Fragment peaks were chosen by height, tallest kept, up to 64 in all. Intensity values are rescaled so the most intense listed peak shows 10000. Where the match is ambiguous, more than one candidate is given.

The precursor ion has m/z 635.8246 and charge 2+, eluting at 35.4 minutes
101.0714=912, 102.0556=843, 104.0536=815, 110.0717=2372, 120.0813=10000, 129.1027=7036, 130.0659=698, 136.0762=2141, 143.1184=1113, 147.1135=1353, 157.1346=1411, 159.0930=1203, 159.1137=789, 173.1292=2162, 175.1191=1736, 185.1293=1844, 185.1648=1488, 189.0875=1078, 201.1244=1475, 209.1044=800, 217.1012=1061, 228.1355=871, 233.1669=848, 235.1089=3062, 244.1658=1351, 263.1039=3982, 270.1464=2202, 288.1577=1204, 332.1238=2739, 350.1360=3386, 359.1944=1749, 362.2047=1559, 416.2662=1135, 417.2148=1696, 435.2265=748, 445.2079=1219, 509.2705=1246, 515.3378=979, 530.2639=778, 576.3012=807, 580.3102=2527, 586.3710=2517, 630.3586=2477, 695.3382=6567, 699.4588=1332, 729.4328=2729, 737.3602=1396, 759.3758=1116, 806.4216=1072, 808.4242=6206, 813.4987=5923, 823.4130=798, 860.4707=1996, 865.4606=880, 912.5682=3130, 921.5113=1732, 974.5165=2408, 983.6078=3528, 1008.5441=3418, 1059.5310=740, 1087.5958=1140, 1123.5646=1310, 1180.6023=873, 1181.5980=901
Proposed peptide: FDSLIDAFNTK [high, 99%]
Modifications: none; Formula: C58H87N13O19; Calculated mass: 1269.6241 Da; Matched intensity: 45%; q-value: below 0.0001
Peak labels:
101.0714=912 [unknown], 102.0556=843 [unknown], 104.0536=815 [unknown], 110.0717=2372 [unknown], 120.0813=10000 [Imm-F], 129.1027=7036 [y1-H2O], 130.0659=698 [unknown], 136.0762=2141 [unknown], 143.1184=1113 [unknown], 147.1135=1353 [y1], 157.1346=1411 [unknown], 159.0930=1203 [unknown], 159.1137=789 [unknown], 173.1292=2162 [unknown], 175.1191=1736 [unknown], 185.1293=1844 [unknown], 185.1648=1488 [unknown], 189.0875=1078 [unknown], 201.1244=1475 [unknown], 209.1044=800 [unknown], 217.1012=1061 [unknown], 228.1355=871 [unknown], 233.1669=848 [unknown], 235.1089=3062 [a2], 244.1658=1351 [unknown], 263.1039=3982 [b2], 270.1464=2202 [unknown], 288.1577=1204 [unknown], 332.1238=2739 [b3-H2O], 350.1360=3386 [b3], 359.1944=1749 [unknown], 362.2047=1559 [y3], 416.2662=1135 [unknown], 417.2148=1696 [unknown], 435.2265=748 [unknown], 445.2079=1219 [b4-H2O], 509.2705=1246 [y4], 515.3378=979 [unknown], 530.2639=778 [unknown], 576.3012=807 [b5], 580.3102=2527 [y5], 586.3710=2517 [unknown], 630.3586=2477 [unknown], 695.3382=6567 [y6], 699.4588=1332 [unknown], 729.4328=2729 [unknown], 737.3602=1396 [unknown], 759.3758=1116 [unknown], 806.4216=1072 [unknown], 808.4242=6206 [y7], 813.4987=5923 [unknown], 823.4130=798 [unknown], 860.4707=1996 [unknown], 865.4606=880 [unknown], 912.5682=3130 [unknown], 921.5113=1732 [y8], 974.5165=2408 [unknown], 983.6078=3528 [unknown], 1008.5441=3418 [y9], 1059.5310=740 [unknown], 1087.5958=1140 [unknown], 1123.5646=1310 [y10], 1180.6023=873 [unknown], 1181.5980=901 [unknown]
Another precursor seems to contribute: IALNMVEAAIAR [z=2] - y1 175.1191, b2 185.1293, y6 630.3586, y7 729.4328, y8 860.4707, y9 974.5165, y10 1087.5958

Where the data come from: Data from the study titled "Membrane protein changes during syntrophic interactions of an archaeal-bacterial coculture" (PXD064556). Organisms in this study: Nitratidesulfovibrio vulgaris str. Hildenborough and Methanococcus maripaludis S2. The sample: material: whole cells; medium: CCMA medium, anaerobic, 37 °C; time: stationary phase. Proteins were digested with trypsin. The instrument was Orbitrap Exploris 480, and the fragmentation method was HCD.